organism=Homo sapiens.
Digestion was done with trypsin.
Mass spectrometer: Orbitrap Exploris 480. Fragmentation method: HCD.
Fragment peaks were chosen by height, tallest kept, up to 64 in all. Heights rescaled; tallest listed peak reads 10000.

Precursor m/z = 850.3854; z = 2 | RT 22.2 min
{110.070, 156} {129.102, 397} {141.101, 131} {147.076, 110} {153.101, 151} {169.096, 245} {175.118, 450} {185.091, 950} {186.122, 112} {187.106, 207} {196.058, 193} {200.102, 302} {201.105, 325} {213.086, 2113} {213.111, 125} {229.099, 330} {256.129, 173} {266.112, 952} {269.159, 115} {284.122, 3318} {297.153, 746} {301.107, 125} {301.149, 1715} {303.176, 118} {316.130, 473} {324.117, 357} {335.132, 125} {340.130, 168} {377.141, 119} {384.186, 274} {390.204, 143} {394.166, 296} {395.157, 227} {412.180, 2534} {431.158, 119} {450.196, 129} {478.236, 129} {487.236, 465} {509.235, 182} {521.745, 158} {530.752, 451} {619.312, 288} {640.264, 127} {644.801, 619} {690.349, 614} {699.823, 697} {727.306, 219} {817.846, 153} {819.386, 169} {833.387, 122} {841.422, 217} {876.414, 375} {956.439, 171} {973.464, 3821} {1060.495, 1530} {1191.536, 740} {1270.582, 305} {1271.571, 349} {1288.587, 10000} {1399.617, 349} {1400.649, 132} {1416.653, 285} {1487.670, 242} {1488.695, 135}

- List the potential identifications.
  DPAQPMSPGEATQSGAR
Match confidence: 99%
Runners-up: none

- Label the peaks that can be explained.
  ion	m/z
y1+	175.118
y3+	303.176
y4+	390.204
y6+	619.312
y7+	690.349
y8+	819.386
y9+	876.414
y10+	973.464
y10++	487.236
y11+	1060.495
y11++	530.752
y12+	1191.536
y13+	1288.587
y13++	644.801
y14+	1416.653
y15+	1487.670
b2+	213.086
b3+	284.122
b4+	412.180
b5+	509.235
b7+	727.306
y10-NH3+	956.439
y11-H2O++	521.745
y13-H2O+	1270.582
y13-NH3+	1271.571
y14-NH3+	1399.617
y14-H2O++	699.823
b3-H2O+	266.112
b4-H2O+	394.166
b4-NH3+	395.157
a2+	185.091
a3+	256.129
a4+	384.186
int PA-CO	141.101
int PA	169.096
int AQ	200.102
int PM-CO	201.105
int PM	229.099
int PAQ	297.153
int ATQ	301.149
int PMS	316.130

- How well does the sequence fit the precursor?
  Error in ppm: -4.1 (calculated m/z 850.3889).

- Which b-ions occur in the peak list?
  b2, b3, b4, b5 and b7.

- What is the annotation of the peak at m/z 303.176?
  m/z 303.176, ion y3+, the last 3 residues (GAR), charge 1+.